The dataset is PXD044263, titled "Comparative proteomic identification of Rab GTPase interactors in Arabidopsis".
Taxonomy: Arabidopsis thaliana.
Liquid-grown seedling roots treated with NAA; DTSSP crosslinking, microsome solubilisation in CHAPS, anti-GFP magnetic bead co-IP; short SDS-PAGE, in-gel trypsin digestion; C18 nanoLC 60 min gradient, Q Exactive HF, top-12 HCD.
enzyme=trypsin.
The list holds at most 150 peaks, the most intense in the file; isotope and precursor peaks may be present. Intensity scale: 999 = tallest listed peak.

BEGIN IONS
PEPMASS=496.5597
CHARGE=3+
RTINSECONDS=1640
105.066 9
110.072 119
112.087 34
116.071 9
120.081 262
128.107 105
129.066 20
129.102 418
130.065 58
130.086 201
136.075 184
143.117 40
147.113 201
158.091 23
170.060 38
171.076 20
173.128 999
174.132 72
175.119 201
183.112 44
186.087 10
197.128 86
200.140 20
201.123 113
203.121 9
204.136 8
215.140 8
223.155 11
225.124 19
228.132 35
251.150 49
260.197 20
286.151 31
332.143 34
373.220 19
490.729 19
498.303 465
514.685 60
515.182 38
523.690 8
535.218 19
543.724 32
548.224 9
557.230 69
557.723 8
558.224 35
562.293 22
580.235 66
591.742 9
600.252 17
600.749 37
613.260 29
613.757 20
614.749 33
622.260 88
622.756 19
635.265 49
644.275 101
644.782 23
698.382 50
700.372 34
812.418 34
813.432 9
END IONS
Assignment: SISSDQTTANANIK with a calcium ion in place of two protons (+37.947 Da); the site is not settled, probability 40%
Precursor neutral mass: 1486.657 Da
Assignments:
  129.102 y1-H2O
  130.086 y1-NH3
  147.113 y1
  173.128 a2
  174.132 a2 isotope
  183.112 b2-H2O
  201.123 b2
  260.197 y2
  635.265 y12-H2O++
  644.275 y12++
  644.782 y12++ isotope